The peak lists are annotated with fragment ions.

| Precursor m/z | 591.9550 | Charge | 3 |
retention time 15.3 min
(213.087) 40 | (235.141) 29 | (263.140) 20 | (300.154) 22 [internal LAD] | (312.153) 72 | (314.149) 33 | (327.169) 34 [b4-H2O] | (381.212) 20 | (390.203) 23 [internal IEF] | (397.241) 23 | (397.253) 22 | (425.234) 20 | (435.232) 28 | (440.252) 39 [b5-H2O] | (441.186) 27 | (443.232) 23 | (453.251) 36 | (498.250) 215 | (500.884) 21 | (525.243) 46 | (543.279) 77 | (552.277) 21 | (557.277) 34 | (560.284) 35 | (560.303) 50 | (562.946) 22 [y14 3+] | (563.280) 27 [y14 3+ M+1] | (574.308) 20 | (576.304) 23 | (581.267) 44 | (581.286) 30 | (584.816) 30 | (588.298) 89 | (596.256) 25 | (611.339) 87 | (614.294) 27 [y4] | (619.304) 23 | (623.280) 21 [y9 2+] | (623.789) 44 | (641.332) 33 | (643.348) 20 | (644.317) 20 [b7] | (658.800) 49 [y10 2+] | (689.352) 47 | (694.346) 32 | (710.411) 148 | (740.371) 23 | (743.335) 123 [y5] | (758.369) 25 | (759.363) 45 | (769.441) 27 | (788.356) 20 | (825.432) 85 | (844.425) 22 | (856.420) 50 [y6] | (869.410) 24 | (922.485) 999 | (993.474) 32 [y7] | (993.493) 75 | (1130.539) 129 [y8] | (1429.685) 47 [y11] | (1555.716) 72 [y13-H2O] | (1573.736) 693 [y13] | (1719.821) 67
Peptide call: SLGSLADHHIEFYER (prob. 99%)
PTMs: none
Formula: C79H116N22O25
Precursor error: -2.8 ppm
Intensity explained: 32%
Cleavages seen: 10 of 14
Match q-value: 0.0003
Neutral mass: 1772.843 Da
Residues the ladder does not order: G3-S4, F12-R15

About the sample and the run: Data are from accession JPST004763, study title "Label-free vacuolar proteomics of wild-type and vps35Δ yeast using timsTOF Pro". The material is from Saccharomyces cerevisiae. The sample: strain: BY4741; material: isolated vacuoles; genotype: vps35 deletion; time: stationary phase. Enzymatic digestion was performed using trypsin. Acquisition instrument: timsTOF Pro.